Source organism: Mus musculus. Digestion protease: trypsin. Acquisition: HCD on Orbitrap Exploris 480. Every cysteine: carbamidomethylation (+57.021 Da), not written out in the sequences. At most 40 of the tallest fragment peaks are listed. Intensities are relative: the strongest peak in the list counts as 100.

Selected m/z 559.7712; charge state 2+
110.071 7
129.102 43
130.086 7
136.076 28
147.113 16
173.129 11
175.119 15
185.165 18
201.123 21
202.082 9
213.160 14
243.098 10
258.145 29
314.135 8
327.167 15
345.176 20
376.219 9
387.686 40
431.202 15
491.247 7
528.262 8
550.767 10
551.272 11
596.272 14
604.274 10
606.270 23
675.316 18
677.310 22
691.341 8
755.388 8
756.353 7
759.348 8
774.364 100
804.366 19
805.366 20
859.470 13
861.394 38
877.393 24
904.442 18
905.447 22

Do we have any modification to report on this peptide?
Yes, the following: deamidation on N7.

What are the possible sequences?
* SGLSPAN(deam)DTGAK: secure

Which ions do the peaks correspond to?
y1-H2O 129.102
y1-NH3 130.086
y1 147.113
y2-NH3 201.123
b3 258.145
b4-H2O 327.167
b4 345.176
y4 376.219
y8 2+ 387.686
y9 2+ 431.202
y5 491.247
p-H2O 2+ 550.767
p-H2O 2+ M+1 551.272
y6 606.270
y7 677.310
y8-H2O 756.353
y8 774.364
y9 861.394

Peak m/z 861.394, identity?
That peak, m/z 861.394, is y9: the last 9 residues (SPANDTGAK), charge 1+.

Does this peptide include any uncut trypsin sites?
Count: 0.

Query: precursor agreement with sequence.
The calculated value is m/z 559.7698, and the resulting error is +2.4 ppm.